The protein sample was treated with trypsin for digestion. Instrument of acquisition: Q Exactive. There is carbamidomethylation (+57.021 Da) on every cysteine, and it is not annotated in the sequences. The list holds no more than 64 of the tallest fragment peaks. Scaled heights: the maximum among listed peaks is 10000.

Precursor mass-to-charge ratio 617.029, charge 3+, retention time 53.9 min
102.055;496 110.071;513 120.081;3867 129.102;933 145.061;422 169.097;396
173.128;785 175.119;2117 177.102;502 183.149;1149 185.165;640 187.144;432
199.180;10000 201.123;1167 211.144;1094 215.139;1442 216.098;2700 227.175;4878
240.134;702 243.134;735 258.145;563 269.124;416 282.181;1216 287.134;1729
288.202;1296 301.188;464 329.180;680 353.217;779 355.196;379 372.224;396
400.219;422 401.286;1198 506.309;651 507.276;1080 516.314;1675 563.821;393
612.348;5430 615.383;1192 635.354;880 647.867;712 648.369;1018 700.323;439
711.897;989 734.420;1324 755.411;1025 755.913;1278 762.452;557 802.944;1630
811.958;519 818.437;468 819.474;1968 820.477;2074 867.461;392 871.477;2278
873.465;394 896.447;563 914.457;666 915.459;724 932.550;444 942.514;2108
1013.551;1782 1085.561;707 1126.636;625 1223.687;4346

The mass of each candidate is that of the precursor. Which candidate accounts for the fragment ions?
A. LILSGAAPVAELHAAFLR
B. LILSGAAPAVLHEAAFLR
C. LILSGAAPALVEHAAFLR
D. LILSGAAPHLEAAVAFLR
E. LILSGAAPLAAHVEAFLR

E, LILSGAAPLAAHVEAFLR. Matched b and y fragment ions: 12 for A, 12 for B, 13 for C, 12 for D and 18 for E.

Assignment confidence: very strong
Labelled peaks:
  102.055 immonium E
  110.071 immonium H
  120.081 immonium F
  145.061 int. SG
  169.097 int. AP
  173.128 int. LS-CO
  175.119 y1
  183.149 int. PL-CO
  199.180 a2
  201.123 int. LS
  211.144 int. PL
  216.098 int. SGA
  227.175 b2
  240.134 int. AAP
  258.145 int. LSG
  282.181 int. APL
  287.134 int. SGAA
  288.202 y2
  329.180 int. LSGA
  353.217 int. AAPL
  506.309 y4
  507.276 y9^2
  563.821 y10^2
  612.348 y11^2
  635.354 y5
  647.867 y12^2
  648.369 y12^2 M+1
  711.897 y14^2
  734.420 y6
  755.411 y15^2
  755.913 y15^2 M+1
  802.944 y16-H2O^2
  811.958 y16^2
  871.477 y7
  942.514 y8
  1013.551 y9
  1126.636 y10
  1223.687 y11